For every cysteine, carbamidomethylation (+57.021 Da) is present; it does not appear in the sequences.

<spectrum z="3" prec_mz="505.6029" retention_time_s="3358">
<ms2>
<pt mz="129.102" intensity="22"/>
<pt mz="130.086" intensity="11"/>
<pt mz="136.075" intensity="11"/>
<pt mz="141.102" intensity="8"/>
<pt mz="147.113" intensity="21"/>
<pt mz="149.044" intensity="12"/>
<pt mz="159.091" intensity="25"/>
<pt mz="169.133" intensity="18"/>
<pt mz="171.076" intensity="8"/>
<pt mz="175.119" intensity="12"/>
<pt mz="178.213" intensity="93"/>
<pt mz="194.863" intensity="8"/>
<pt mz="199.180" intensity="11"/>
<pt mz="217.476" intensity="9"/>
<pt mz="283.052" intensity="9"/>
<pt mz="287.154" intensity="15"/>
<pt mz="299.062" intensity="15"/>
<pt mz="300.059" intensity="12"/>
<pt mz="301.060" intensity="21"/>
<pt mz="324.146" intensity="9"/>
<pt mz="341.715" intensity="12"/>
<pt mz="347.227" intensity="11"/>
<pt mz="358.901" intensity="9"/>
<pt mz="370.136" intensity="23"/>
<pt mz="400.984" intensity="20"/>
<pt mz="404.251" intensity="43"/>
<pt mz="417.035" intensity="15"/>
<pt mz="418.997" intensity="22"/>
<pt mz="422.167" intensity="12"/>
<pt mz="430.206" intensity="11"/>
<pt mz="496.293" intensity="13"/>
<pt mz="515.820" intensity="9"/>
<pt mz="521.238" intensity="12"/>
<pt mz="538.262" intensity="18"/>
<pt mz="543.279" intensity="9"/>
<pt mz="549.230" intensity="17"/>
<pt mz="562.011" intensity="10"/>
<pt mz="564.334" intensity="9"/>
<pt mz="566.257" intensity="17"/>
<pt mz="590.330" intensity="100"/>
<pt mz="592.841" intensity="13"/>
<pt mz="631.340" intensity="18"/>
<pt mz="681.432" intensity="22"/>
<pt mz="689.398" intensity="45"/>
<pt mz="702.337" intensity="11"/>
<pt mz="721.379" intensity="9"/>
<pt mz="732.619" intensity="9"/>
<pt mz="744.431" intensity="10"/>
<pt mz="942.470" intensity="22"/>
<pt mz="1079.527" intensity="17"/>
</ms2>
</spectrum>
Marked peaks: 147.11 is y(1), 347.23 is y(3), 404.25 is y(4), 590.33 is y(5), 689.40 is y(6), 564.33 is y(9)^2, 592.84 is y(10)^2, 129.10 is y(1)-H2O, 130.09 is y(1)-NH3, 287.15 is y(5)-NH3^2, 370.14 is b(4)-H2O, 566.26 is b(6)-H2O, 430.21 is internal VWGS, 159.09 is imm W
Best match: ESNGPVK(+114.04)VWGSIK (99%)
Chemical formula: C67H107N19O21; Calculated monoisotopic mass: 1513.7889 Da; Precursor error: -1.3 ppm; Share of listed intensity explained: 40%; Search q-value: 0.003; Protein: Superoxide dismutase [Cu-Zn] (SOD1, P00441); Taxon: Homo sapiens; Precursor neutral mass: 1513.787 Da; Order not fixed by the main ion series: E1-N3, P5-K7, S11-I12

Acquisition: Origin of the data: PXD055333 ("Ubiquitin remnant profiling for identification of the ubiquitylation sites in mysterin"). The origin of the sample is Homo sapiens. Experimental condition: strain: HEK293T; material: cells; genotype: mysterin RZ finger mutant (H4509A) overexpression; extract: K-ε-GG ubiquitin remnant peptide enrichment. The peptides come from proteins digested with trypsin. Recorded with HCD fragmentation (instrument: Orbitrap Fusion Lumos).